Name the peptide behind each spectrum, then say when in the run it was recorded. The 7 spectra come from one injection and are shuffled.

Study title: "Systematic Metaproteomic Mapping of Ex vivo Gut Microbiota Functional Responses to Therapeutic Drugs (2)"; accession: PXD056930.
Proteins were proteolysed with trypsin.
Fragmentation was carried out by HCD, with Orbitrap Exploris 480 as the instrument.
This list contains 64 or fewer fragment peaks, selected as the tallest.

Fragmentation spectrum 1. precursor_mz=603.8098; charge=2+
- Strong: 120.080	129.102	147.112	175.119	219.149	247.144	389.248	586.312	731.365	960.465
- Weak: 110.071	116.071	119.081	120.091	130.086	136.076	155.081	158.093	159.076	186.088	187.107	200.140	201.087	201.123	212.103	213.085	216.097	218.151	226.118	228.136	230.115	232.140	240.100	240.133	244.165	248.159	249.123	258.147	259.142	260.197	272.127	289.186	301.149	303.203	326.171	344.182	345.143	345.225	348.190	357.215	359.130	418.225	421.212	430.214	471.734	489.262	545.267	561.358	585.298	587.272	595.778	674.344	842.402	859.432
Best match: VFTQGANAEAAK 0.99
Labelled peaks:
120.080 imm. F
129.102 y1-H2O
130.086 y1-NH3
147.112 y1
158.093 int(QG-CO)
186.088 int(QG)
200.140 y2-H2O
201.087 int(AE)
201.123 y2-NH3
212.103 int(TQ-H2O)
218.151 y2
219.149 a2
230.115 int(TQ)
247.144 b2
249.123 int(FT)
289.186 y3
348.190 b3
418.225 y4
421.212 y9-H2O^2
430.214 y9^2
471.734 y10-H2O^2
489.262 y5
545.267 y11-H2O^2
585.298 y6-H2O
587.272 b6-NH3
674.344 y7
731.365 y8
842.402 y9-NH3
859.432 y9
960.465 y10
tR = 13.1 min

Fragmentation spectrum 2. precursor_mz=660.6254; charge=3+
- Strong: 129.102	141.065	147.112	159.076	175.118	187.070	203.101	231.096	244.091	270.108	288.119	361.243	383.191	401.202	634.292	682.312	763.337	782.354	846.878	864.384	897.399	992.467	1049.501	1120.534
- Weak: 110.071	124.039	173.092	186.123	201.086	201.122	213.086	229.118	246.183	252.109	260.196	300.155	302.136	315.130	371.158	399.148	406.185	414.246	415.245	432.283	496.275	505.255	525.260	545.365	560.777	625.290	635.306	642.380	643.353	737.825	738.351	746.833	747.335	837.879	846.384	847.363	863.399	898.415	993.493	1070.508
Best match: GETEAENEAGKTEEVC[Carbamidomethyl]AR 0.99
Labelled peaks:
159.076 a2
173.092 int(EA-CO)
175.118 y1
186.123 int(GK)
187.070 b2
201.086 int(EA)
201.122 int(EV-CO)
203.101 int(ET-CO)
213.086 int(ET-H2O)
229.118 int(EV)
231.096 int(ET)
244.091 int(EN)
270.108 b3-H2O
288.119 b3
302.136 int(TEA)
315.130 int(AEN)
399.148 b4-H2O
406.185 y3
505.255 y4
525.260 y9^2
560.777 y10^2
625.290 y11^2
634.292 y5
682.312 y12^2
737.825 y13-H2O^2
746.833 y13^2
747.335 y13^2 13C
763.337 y6
782.354 y14^2
837.879 y15-H2O^2
846.384 y7-H2O
846.878 y15^2
847.363 y7-NH3
864.384 y7
897.399 y16^2
992.467 y8
1049.501 y9
1120.534 y10
tR = 15.3 min

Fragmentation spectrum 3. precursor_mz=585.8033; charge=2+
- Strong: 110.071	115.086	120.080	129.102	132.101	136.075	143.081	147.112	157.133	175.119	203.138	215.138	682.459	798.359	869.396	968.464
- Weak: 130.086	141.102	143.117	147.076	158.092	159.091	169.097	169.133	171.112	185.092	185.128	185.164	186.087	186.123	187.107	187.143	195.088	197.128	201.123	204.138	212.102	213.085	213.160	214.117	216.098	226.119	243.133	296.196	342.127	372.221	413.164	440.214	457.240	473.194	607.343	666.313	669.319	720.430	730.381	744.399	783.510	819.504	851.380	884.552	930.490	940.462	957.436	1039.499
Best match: KDVNPDEAVAI 0.99
Labelled peaks:
132.101 y1
185.128 y2-H2O
203.138 y2
226.119 b2-H2O
342.127 int(PDE)
413.164 int(PDEA)
440.214 b4-NH3
457.240 b4
669.319 b6
798.359 b7
851.380 b8-H2O
869.396 b8
968.464 b9
1039.499 b10
tR = 24.9 min

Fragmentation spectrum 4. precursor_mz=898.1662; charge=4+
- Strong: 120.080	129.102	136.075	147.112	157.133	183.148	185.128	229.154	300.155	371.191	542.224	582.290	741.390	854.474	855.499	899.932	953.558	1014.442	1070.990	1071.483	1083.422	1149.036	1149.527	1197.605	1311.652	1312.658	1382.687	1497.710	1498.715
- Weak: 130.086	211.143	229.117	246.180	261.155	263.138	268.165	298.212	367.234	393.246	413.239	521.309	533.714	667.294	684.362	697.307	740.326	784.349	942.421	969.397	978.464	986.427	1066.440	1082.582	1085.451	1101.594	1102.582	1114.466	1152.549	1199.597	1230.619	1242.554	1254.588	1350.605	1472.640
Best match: YRYEQDNNPLGVIGSFTYTEKDNTSN[Deamidated]GTYNK 0.98
Labelled peaks:
120.080 imm. F
129.102 y1-H2O
130.086 y1-NH3
136.075 imm. Y
147.112 y1
261.155 y2
263.138 y4^2
268.165 int(PLG)
367.234 int(PLGV)
533.714 b8-NH3^2
542.224 b8^2
582.290 y5
667.294 b11-NH3^2
697.307 y6
740.326 b5
784.349 y7
942.421 y16^2
969.397 b7
1014.442 y18^2
1066.440 b8-NH3
1070.990 y19^2
1071.483 y19^2 13C
1114.466 y10
1149.036 y21^2
1242.554 y11
1350.605 b11
1472.640 y13
tR = 44.2 min

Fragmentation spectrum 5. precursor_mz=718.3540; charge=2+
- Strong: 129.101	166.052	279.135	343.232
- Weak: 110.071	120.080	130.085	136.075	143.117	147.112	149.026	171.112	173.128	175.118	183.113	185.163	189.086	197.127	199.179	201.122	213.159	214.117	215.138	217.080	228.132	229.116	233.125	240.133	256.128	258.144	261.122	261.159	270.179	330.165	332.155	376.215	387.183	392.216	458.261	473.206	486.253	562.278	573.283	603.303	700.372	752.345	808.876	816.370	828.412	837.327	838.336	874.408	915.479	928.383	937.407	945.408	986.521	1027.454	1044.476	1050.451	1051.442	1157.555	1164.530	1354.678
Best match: SEKIDNEEVLIM[Oxidation] 0.99
Labelled peaks:
166.052 y1
189.086 a2
215.138 y2-CH4SO
217.080 b2
279.135 y2
392.216 y3
458.261 b4
473.206 b8^2
486.253 int(EKID)
573.283 b5
816.370 b7
928.383 b8-NH3
945.408 b8
1027.454 b9-NH3
1044.476 b9
1157.555 b10
tR = 28.1 min

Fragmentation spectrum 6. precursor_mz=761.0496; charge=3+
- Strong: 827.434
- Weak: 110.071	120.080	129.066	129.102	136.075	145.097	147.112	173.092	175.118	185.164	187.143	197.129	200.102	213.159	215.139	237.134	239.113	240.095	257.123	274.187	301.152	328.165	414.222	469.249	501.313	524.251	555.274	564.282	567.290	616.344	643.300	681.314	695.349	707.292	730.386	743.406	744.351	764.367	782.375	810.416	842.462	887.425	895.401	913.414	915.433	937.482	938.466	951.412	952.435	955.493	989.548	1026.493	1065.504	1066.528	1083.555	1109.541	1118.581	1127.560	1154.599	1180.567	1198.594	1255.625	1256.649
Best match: VHTQTAGSMLTAQQPNN[Deamidated]NIVR 0.90; alternatively VHTQTAGSMLTAQQPNNN[Deamidated]IVR 0.05
Labelled peaks, assuming the first:
110.071 imm. H
129.066 int(AG)
145.097 int(TA-CO)
173.092 int(TA)
175.118 y1
185.164 int(IV-CO)
187.143 int(LT-CO)
197.129 int(LT-H2O)
200.102 int(AQ)
213.159 int(IV)
215.139 int(LT)
237.134 b2
239.113 int(HT)
257.123 int(QQ)
274.187 y2
301.152 int(QTA)
414.222 y7^2
501.313 y4
555.274 b11-H2O^2
564.282 b11^2
567.290 b5
616.344 y5
695.349 b7
730.386 y6
764.367 b8-H2O
782.375 b8
810.416 y7-NH3
827.434 y7
895.401 b9-H2O
913.414 b9
938.466 y8-NH3
955.493 y8
1026.493 b10
1066.528 y9-NH3
1083.555 y9
1109.541 b11-H2O
1127.560 b11
1154.599 y10
1180.567 b12-H2O
1198.594 b12
1255.625 y11
tR = 26.1 min

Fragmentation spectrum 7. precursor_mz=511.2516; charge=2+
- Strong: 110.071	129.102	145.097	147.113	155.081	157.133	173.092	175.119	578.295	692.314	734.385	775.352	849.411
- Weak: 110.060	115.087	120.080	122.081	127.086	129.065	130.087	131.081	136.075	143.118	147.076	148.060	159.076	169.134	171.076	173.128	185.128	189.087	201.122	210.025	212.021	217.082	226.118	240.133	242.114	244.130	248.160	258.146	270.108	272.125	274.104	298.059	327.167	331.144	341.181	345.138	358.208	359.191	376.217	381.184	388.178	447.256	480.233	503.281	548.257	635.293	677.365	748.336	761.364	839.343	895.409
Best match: ATDGVMAQTK 0.99
Labelled peaks:
129.102 y1-H2O
130.087 y1-NH3
145.097 a2
147.113 y1
155.081 b2-H2O
173.092 b2
248.160 y2
270.108 b3-H2O
272.125 int(DGV)
274.104 int(TDG)
331.144 int(MAQ)
345.138 b4
358.208 y3-H2O
359.191 y3-NH3
376.217 y3
447.256 y4
578.295 y5
677.365 y6
734.385 y7
849.411 y8
tR = 9.9 min